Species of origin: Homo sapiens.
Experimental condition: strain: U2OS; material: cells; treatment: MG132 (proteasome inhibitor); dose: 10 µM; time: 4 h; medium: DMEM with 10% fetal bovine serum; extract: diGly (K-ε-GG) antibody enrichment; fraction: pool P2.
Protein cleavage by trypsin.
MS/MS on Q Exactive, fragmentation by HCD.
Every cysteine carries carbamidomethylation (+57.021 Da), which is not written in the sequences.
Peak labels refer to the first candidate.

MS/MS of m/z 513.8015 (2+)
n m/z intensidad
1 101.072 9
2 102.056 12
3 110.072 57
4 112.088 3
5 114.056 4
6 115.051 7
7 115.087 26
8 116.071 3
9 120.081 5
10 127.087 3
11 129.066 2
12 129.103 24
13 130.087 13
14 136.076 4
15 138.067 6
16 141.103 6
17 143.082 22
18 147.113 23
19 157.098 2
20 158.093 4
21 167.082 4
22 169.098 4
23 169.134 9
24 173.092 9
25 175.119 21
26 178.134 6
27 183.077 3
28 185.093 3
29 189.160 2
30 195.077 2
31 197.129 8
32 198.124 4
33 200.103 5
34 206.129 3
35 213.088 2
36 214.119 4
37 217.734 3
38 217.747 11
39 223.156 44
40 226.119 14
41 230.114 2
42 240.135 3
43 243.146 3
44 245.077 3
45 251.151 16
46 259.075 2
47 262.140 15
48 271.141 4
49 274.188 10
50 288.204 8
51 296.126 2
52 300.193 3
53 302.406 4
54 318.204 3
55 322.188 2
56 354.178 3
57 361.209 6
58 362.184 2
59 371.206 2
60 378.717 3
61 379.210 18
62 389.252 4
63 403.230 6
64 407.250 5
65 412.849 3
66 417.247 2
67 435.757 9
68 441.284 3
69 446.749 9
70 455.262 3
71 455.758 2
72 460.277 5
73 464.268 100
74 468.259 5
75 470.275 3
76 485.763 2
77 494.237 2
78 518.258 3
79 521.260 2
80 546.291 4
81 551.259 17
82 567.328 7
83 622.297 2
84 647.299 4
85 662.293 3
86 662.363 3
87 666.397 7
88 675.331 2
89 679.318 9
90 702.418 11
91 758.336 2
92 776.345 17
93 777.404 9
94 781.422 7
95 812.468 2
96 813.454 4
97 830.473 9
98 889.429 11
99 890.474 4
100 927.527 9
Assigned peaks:
ion	m/z
y(1)	147.113
y(2)	262.140
y(3)	361.209
y(4)	460.277
y(5)	702.418
y(6)	830.473
y(7)	927.527
y(7) 2+	464.268
b(2)	197.129
b(4)	567.328
b(5)	666.397
y(1)-H2O	129.103
y(1)-NH3	130.087
y(6)-H2O	812.468
y(6)-NH3	813.454
y(7)-H2O 2+	455.262
y(7)-NH3 2+	455.758
a(2)	169.134
internal K[+114.0429]VV	441.284
internal PQK[+114.0429]	468.259
internal QK[+114.0429]V	470.275
internal PQK[+114.0429]VVD	781.422
immonium Q	101.072
Match: VPQK[+114.0429]VVDK
Conf.: 0.99
PTMs: a diglycine remnant of ubiquitin on K4
Precursor mass error: +1.5 ppm
Intensity explained: 34%
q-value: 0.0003
Protein: (3R)-3-hydroxyacyl-CoA dehydrogenase (HSD17B8, Q92506)
Protein positions: 210-217
Organism: Homo sapiens
Residues the ladder does not order: none